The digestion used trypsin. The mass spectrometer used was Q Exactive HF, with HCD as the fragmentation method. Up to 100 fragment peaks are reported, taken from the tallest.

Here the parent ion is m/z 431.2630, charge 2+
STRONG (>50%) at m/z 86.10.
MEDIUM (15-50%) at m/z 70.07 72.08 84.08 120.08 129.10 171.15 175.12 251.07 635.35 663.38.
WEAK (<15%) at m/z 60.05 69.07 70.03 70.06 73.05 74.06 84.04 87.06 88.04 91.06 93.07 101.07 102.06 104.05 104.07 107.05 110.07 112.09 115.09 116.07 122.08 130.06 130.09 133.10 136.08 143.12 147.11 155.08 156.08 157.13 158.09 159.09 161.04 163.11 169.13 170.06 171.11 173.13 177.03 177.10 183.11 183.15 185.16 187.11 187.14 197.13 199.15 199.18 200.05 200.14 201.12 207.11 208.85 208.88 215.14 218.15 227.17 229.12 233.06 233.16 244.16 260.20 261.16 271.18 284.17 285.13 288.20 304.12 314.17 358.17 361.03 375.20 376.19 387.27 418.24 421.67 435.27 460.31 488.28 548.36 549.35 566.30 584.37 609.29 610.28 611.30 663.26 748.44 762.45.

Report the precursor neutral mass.
The neutral mass is 860.511 Da, from (m/z − 1.00728) × 2.

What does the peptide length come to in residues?
Length: 7 residues.

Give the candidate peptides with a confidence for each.
ILFLAER
ID confidence: 0.95

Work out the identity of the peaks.
84.04	imm(E-H2O)
86.10	imm(L/I)
102.06	imm(E)
112.09	imm(R-NH3)
120.08	imm(F)
158.09	y1-NH3
175.12	y1
199.18	a2
227.17	b2
314.17	int(LAE)
358.17	y3-NH3
375.20	y3
488.28	y4
635.35	y5
748.44	y6

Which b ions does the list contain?
b2.

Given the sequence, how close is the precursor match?
Taking 431.2633 as the calculated m/z, the error equals -0.6 ppm.